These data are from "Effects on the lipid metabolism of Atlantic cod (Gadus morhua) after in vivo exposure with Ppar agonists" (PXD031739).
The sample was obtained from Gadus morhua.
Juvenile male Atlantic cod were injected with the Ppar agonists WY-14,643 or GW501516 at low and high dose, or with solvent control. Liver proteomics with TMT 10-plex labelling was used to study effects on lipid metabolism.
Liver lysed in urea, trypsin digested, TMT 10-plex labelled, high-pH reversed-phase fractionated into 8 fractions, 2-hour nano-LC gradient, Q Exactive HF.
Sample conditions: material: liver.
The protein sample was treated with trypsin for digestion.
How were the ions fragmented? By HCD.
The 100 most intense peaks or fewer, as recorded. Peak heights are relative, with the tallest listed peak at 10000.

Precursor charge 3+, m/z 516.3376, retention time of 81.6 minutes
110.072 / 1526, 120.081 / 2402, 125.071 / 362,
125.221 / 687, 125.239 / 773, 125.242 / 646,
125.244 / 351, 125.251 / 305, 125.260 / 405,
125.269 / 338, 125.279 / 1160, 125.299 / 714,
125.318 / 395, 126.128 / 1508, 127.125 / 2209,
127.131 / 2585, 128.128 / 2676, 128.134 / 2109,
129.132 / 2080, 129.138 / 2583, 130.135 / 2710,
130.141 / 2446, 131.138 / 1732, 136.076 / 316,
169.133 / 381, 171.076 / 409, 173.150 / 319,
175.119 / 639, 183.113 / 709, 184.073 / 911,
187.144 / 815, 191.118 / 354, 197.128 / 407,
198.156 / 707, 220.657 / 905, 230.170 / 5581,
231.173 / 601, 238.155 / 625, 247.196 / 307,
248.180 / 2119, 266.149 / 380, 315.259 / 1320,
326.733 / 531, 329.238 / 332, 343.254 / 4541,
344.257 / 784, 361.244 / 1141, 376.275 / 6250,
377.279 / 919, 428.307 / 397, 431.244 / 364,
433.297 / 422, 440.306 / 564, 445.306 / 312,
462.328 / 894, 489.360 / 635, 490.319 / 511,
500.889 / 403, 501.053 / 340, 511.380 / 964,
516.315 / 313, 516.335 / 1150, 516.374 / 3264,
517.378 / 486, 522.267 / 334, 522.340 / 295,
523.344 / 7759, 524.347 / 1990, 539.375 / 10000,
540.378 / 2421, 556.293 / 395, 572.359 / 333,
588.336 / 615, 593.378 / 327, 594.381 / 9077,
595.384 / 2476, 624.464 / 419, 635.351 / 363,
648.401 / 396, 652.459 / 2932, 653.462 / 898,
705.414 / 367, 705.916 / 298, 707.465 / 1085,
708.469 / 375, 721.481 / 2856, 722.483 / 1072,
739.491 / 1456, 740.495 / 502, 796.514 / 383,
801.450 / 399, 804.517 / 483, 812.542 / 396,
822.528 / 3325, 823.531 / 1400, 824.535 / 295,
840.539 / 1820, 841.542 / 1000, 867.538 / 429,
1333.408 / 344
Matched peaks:
m/z 120.081: immonium F
m/z 126.128: reporter
m/z 127.125: reporter
m/z 127.131: reporter
m/z 128.128: reporter
m/z 128.134: reporter
m/z 129.132: reporter
m/z 129.138: reporter
m/z 130.135: reporter
m/z 130.141: reporter
m/z 131.138: reporter
m/z 169.133: internal PV-CO
m/z 197.128: internal PV
m/z 230.170: whole tag
m/z 231.173: whole tag 13C
m/z 315.259: a1
m/z 343.254: b1
m/z 344.257: b1 13C
m/z 376.275: y1
m/z 377.279: y1 13C
m/z 440.306: b2
m/z 511.380: a3
m/z 516.335: precursor+++
m/z 523.344: y2
m/z 524.347: y2 13C
m/z 539.375: b3
m/z 540.378: b3 13C
m/z 594.381: y3
m/z 595.384: y3 13C
m/z 624.464: a4
m/z 652.459: b4
m/z 653.462: b4 13C
m/z 707.465: y4
m/z 708.469: y4 13C
m/z 721.481: b5-H2O
m/z 722.483: b5-H2O 13C
m/z 739.491: b5
m/z 740.495: b5 13C
m/z 812.542: a6
m/z 822.528: b6-H2O
m/z 823.531: b6-H2O 13C
m/z 824.535: b6-H2O 13C2
m/z 840.539: b6
m/z 841.542: b6 13C
ID: [+229.1629]-LPVLSTIAFK[+229.1629]
Certainty: high
Modifications: a TMT 6/10/11-plex tag on the N-terminus and a TMT 6/10/11-plex tag on K10; Calculated monoisotopic mass: 1545.9900 Da; Cleavages seen: 9 of 9; From protein: COP9 signalosome complex subunit 6 (cops6, A0A8C4ZR64); Taxon: Gadus morhua